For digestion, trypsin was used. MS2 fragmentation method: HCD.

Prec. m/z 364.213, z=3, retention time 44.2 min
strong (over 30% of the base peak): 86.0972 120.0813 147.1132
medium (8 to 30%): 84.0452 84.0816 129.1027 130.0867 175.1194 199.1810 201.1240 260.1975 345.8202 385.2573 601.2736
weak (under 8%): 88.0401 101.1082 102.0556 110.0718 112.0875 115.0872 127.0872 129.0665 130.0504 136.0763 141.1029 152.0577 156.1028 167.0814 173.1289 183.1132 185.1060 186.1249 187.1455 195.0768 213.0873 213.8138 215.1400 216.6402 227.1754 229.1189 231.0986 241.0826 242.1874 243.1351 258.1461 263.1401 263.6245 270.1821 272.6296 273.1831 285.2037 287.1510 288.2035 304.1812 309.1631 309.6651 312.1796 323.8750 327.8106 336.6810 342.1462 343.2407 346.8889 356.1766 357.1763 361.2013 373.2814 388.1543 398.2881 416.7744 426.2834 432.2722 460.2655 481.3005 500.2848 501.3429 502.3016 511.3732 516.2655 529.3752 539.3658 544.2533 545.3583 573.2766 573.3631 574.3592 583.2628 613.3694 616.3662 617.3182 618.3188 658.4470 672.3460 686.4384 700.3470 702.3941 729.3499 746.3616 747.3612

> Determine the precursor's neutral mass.
Taking the proton mass 1.00728 off the m/z and then multiplying by 3 gives 1089.617 Da.

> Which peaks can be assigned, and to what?
84.0452 = immonium E-H2O; 84.0816 = immonium K-NH3; 86.0972 = immonium L/I; 101.1082 = immonium K; 102.0556 = a1+; 112.0875 = immonium R-NH3; 120.0813 = immonium F; 129.1027 = y1-H2O+; 130.0867 = y1-NH3+; 147.1132 = y1+; 187.1455 = y3++; 199.1810 = int(II-CO); 227.1754 = int(II); 231.0986 = a2+; 241.0826 = b2-H2O+; 242.1874 = y2-H2O+; 260.1975 = y2+; 270.1821 = int(GVI); 272.6296 = b4-H2O++; 343.2407 = y6++; 361.2013 = int(FRG); 373.2814 = y3+; 388.1543 = b3-H2O+; 416.7744 = y7++; 426.2834 = int(RGVI); 460.2655 = int(FRGV); 481.3005 = y8++; 529.3752 = y5+; 544.2533 = b4-H2O+; 601.2736 = b5-H2O+; 700.3470 = b6-H2O+

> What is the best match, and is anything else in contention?
EEFRGVIIK [99%]